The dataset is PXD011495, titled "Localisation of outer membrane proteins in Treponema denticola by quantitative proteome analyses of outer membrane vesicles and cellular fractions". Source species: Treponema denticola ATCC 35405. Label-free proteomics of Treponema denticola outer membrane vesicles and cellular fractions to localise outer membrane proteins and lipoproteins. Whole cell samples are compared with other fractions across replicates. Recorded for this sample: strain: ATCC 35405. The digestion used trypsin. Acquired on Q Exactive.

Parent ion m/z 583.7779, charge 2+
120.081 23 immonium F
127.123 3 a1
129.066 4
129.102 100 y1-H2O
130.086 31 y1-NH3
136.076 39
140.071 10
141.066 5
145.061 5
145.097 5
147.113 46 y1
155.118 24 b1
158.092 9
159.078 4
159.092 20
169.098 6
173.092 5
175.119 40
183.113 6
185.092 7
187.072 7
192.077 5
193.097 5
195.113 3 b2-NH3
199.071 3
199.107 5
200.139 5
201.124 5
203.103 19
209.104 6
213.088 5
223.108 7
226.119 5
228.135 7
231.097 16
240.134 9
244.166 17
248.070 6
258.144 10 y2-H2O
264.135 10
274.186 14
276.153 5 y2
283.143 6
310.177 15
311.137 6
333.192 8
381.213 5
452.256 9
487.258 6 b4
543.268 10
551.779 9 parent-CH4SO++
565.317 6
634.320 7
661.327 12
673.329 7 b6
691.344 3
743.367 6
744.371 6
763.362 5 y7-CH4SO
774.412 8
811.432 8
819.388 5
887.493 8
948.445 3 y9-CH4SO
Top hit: [+26.0157]-KGQFEGM[+15.9949]AEK (moderate)